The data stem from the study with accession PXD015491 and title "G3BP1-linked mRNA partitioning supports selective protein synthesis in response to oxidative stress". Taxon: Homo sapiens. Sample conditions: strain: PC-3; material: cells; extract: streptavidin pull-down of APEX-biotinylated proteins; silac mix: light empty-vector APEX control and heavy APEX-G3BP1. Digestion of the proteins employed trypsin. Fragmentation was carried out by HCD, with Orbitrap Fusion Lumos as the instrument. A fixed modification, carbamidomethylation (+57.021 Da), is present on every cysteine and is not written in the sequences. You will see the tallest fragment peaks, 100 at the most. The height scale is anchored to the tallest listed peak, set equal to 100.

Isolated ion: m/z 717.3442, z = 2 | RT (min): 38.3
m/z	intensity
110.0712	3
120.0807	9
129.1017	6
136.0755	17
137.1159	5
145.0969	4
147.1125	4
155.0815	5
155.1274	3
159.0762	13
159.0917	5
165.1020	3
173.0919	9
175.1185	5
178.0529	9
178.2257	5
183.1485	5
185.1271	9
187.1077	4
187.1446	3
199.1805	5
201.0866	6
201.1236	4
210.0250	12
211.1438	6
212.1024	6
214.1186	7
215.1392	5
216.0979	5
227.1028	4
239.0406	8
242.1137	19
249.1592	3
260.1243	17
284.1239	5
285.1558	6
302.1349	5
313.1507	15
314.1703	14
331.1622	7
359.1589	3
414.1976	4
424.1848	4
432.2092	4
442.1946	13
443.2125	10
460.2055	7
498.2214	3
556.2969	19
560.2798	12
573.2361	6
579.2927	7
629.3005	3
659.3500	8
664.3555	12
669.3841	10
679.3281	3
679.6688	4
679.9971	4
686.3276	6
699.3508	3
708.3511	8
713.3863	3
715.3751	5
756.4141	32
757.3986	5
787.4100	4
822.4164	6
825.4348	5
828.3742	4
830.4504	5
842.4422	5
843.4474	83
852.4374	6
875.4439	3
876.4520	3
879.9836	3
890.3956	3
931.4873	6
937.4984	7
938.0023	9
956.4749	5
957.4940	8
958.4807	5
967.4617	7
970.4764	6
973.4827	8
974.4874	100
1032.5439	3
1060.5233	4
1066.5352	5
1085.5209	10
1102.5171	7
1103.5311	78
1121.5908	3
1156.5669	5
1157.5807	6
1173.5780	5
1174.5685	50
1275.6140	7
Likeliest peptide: TGTAEMSSILEER[Label:13C(6)15N(4)] [0.99]
Mods: a heavy SILAC label on R13; Molecular formula: C51[13C]6H98N12[15N]4O24S; Monoisotopic mass: 1432.6743 Da; Mass error: -0.3 ppm; Bonds covered: 11 of 12; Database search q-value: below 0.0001; Neutral mass: 1432.674 Da
Matched peaks:
145.0969: internal TA-28
155.0815: internal TA-18
159.0762: b2
173.0919: internal TA
185.1271: y1
201.0866: internal AE
201.1236: internal SI
242.1137: b3-18
260.1243: b3
284.1239: internal TAE-18
302.1349: internal TAE
313.1507: b4-18
314.1703: y2
331.1622: b4
359.1589: internal GTAE
432.2092: a5
442.1946: b5-18
443.2125: y3
460.2055: b5
556.2969: y4
573.2361: b6-18
629.3005: y11-18(2+)
669.3841: y5
756.4141: y6
825.4348: y7-18
843.4474: y7
956.4749: y8-18
974.4874: y8
1085.5209: y9-18
1102.5171: b11-18
1103.5311: y9
1156.5669: y10-18
1174.5685: y10
1275.6140: y11